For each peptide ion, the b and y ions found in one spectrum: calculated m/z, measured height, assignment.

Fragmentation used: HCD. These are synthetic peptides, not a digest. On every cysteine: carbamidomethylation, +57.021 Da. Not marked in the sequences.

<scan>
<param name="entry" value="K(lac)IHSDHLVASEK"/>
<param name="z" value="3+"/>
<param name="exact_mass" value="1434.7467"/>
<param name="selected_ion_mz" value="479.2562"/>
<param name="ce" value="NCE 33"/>
<m_z>147.11 276.16 314.21 327.17 363.19 392.22 395.70 434.22 451.27 452.24 493.25 501.77 533.29 537.29 538.30 561.78 618.32 646.38 653.33 783.44 790.38 898.46 903.47 985.49</m_z>
<relInt>70.8 16.8 12.1 10.2 41.0 15.0 97.2 72.1 20.0 55.4 15.7 19.6 100.0 5.3 6.1 43.8 6.6 30.1 43.5 8.2 88.4 7.0 13.8 17.4</relInt>
<annotation>"y1" "y2" "b2" "b5^2" "y3" "y7^2" "b6^2" "y4" "b3" "b7^2" "y9^2" "b8^2" "y5" "b9^2" "b4" "y10^2" "y11^2" "y6" "b5" "y7" "b6" "y8" "b7" "y9"</annotation>
</scan>

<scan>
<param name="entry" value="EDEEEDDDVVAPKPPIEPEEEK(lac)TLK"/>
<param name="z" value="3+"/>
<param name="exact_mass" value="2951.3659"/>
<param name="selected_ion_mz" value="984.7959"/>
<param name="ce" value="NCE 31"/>
<m_z>147.11 245.08 260.20 361.24 374.12 503.16 523.27 561.36 632.20 690.40 692.86 741.39 747.23 805.44 819.45 853.96 889.48 939.02 948.49 977.29 988.55 1045.54 1067.47 1076.35 1103.58 1161.09 1174.58 1175.42 1225.61 1384.72 1403.64 1481.77 1706.92</m_z>
<relInt>20.7 20.7 3.4 0.7 15.0 14.0 10.0 4.4 1.0 8.9 8.6 100.0 1.8 10.3 1.4 31.3 24.4 13.3 2.7 1.6 2.0 19.2 1.6 0.5 10.4 26.0 12.4 1.6 10.5 8.2 2.7 20.5 6.4</relInt>
<annotation>"y1" "b2" "y2" "y3" "b3" "b4" "y8^2" "y4" "b5" "y5" "y11^2" "y12^2" "b6" "y13^2" "y6" "y14^2" "y15^2" "y16^2" "y7" "b8" "y17^2" "y8" "b19^2" "b9" "y19^2" "y20^2" "y9" "b10" "y21^2" "y11" "b24^2" "y12" "y14"</annotation>
</scan>

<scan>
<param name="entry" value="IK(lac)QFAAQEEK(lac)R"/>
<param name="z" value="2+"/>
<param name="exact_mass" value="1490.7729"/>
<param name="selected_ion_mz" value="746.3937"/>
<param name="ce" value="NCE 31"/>
<m_z>175.12 314.21 366.21 375.24 442.27 504.28 589.33 589.79 633.32 659.34 660.37 689.85 731.41 761.38 832.42 903.45 1050.52 1117.55 1178.58</m_z>
<relInt>100.0 66.6 0.7 12.2 20.8 17.1 14.4 5.7 13.8 4.4 4.0 2.1 2.9 18.3 26.0 33.7 67.2 0.8 83.5</relInt>
<annotation>"y1" "b2" "b6^2" "y2" "b3" "y3" "b4" "y9^2" "y4" "b10^2" "b5" "y10^2" "b6" "y5" "y6" "y7" "y8" "b9" "y9"</annotation>
</scan>

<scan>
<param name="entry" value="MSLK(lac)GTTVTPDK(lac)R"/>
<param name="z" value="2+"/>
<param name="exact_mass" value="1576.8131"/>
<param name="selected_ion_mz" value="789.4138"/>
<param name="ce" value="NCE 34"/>
<m_z>175.12 219.08 332.16 375.24 532.28 587.31 688.36 787.43 888.48 989.53 1046.55 1246.66 1359.75</m_z>
<relInt>20.5 11.4 5.6 52.5 4.6 26.7 31.6 16.0 28.9 18.0 100.0 20.0 3.8</relInt>
<annotation>"y1" "b2" "b3" "y2" "b4" "y4" "y5" "y6" "y7" "y8" "y9" "y10" "y11"</annotation>
</scan>

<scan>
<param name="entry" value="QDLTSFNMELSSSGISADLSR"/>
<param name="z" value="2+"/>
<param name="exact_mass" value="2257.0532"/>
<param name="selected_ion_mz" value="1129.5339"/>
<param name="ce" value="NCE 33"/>
<m_z>175.12 244.09 262.15 357.18 375.24 490.26 561.30 648.33 761.42 818.44 905.47 992.50 1079.53 1192.62 1321.66 1452.70 1566.74 1713.81 1800.84</m_z>
<relInt>86.1 62.8 17.0 38.5 78.5 14.1 12.8 50.0 10.7 30.3 32.8 56.2 100.0 89.3 62.1 52.0 61.5 21.0 38.1</relInt>
<annotation>"y1" "b2" "y2" "b3" "y3" "y4" "y5" "y6" "y7" "y8" "y9" "y10" "y11" "y12" "y13" "y14" "y15" "y16" "y17"</annotation>
</scan>

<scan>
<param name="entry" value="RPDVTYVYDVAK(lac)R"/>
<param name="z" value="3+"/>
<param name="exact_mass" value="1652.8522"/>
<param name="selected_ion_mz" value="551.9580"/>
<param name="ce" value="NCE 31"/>
<m_z>175.12 223.64 254.16 273.17 366.69 369.19 375.24 412.22 416.22 446.27 461.75 468.26 543.28 545.34 555.27 569.30 643.34 660.37 700.86 732.37 823.43 831.44 922.50 994.50 1085.56 1109.53 1279.63</m_z>
<relInt>34.3 0.7 5.6 5.3 6.1 14.5 26.2 11.3 0.4 73.5 2.5 2.5 11.7 59.1 2.1 33.8 4.3 79.0 2.3 100.0 61.9 50.0 12.6 7.4 1.3 13.8 0.6</relInt>
<annotation>"y1" "y3^2" "b2" "y4^2" "b6^2" "b3" "y2" "y6^2" "b7^2" "y3" "y7^2" "b4" "y8^2" "y4" "b9^2" "b5" "y10^2" "y5" "y11^2" "b6" "y6" "b7" "y7" "b8" "y8" "b9" "b11"</annotation>
</scan>

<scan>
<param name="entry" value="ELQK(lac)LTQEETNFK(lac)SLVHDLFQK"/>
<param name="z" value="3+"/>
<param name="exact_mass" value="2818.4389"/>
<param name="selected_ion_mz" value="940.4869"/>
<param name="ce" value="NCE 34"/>
<m_z>147.11 243.13 371.19 571.31 774.41 787.41 886.48 1068.53 1086.59 1286.71</m_z>
<relInt>64.3 50.5 61.9 59.2 52.5 97.9 77.5 69.1 95.3 100.0</relInt>
<annotation>"y1" "b2" "b3" "b4" "y12^2" "y6" "y7" "y17^2" "y9" "y10"</annotation>
</scan>